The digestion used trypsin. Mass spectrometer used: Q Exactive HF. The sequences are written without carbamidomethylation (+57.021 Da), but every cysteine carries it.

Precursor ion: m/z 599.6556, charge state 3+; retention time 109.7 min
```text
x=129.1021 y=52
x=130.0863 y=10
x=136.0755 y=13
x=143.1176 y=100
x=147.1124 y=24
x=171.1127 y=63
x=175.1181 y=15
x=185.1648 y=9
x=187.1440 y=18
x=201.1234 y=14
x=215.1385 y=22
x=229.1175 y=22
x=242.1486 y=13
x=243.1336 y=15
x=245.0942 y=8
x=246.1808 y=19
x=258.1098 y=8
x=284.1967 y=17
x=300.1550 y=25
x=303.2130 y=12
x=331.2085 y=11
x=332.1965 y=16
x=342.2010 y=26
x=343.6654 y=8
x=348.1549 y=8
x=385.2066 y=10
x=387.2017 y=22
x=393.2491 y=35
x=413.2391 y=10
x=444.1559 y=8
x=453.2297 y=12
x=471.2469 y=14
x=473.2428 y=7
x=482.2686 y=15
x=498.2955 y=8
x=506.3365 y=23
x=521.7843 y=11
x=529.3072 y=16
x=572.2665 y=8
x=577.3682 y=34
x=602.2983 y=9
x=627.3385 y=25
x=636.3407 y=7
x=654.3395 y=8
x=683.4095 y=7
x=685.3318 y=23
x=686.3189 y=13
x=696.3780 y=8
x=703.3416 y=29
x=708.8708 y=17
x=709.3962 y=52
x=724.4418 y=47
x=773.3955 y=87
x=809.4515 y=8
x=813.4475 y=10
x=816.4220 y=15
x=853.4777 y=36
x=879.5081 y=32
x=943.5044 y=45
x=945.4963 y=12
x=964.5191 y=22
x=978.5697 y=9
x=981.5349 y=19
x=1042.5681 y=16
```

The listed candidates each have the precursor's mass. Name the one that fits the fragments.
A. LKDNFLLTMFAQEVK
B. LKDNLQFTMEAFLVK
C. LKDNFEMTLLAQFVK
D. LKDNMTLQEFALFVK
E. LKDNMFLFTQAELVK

The answer is D, LKDNMTLQEFALFVK.

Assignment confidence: 90%
Matched peaks: 129.1021 y1-18; 130.0863 y1-17; 147.1124 y1; 246.1808 y2; 332.1965 int. FAL; 343.6654 b6-17(2+); 348.1549 int. EFA; 393.2491 y3; 482.2686 y8-18(2+); 506.3365 y4; 577.3682 y5; 602.2983 b5; 685.3318 b6-18; 686.3189 b6-17; 703.3416 b6; 724.4418 y6; 816.4220 b7; 853.4777 y7; 964.5191 y8-17; 981.5349 y8
Apparently also in the isolation window: AVELLDLVGIPM[+15.9949]PEKR (3+, m/z 599.34): 171.1127 b2; 175.1181 y1; 300.1550 b3; 303.2130 y2; 413.2391 b4; 529.3072 y4; 773.3955 y6; 943.5044 y8; 1042.5681 y9